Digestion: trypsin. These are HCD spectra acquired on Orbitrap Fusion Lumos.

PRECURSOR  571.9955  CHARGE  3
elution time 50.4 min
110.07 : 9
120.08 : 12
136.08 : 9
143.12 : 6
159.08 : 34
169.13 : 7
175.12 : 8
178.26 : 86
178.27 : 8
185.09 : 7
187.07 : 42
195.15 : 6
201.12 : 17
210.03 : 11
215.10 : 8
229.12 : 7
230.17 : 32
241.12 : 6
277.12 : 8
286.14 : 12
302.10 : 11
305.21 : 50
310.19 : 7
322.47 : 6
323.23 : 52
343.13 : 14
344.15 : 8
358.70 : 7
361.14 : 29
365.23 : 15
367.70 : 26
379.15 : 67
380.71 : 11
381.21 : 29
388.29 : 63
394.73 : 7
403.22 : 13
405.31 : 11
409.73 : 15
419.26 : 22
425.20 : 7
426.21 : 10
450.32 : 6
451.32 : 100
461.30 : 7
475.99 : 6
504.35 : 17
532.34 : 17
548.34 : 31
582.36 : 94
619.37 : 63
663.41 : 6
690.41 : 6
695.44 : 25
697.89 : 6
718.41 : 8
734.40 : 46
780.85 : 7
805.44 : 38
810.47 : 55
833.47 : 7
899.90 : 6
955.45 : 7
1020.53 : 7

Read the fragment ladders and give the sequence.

The precursor appears at m/z 571.9955 with charge 3+; its neutral mass is 1712.965 Da.

y series, reading in from the C-terminus, initial value water plus a proton (19.018):
y1 451.32: +432.30 = K(+304.21)
y2 582.36: +131.04 = M
y3 695.44: +113.08 = L/I
y4 810.47: +115.03 = D
From: last y ion; to: whole peptide (MH+); difference: 903.50 = residues left unassigned

b series read N-terminus first; origin at a proton (1.007):
b 187.07: +186.06 = a gap that could be W, or A + D, or E + G
b 619.37: +432.30 = K(+304.21)
b 734.40: +115.03 = D
b 805.44: +71.04 = A

Across the two ladders, b 805.44 to the complement of y 810.47: 99.07 = V

Combined: {186.06}K[+304.2071]DAVDLMK[+304.2071]. These steps give only the mass of each gap. Leu and Ile weigh the same, so both are written L.

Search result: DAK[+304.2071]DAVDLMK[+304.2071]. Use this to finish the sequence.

186.06 = DA (calculated 186.064)
Its calculated mass is 1712.963 Da, and the precursor gives 1712.965.

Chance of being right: 0.99
Peak labels:
a2: 159.08
b2: 187.07
internal DAV: 286.14
cleaved tag: 305.21
b3^2: 310.19
b4-H2O^2: 358.70
b4^2: 367.70
b5^2: 403.22
y1: 451.32
y2: 582.36
b3: 619.37
internal AK[+304.2071]DA: 690.41
y3: 695.44
b4: 734.40
b5: 805.44
y4: 810.47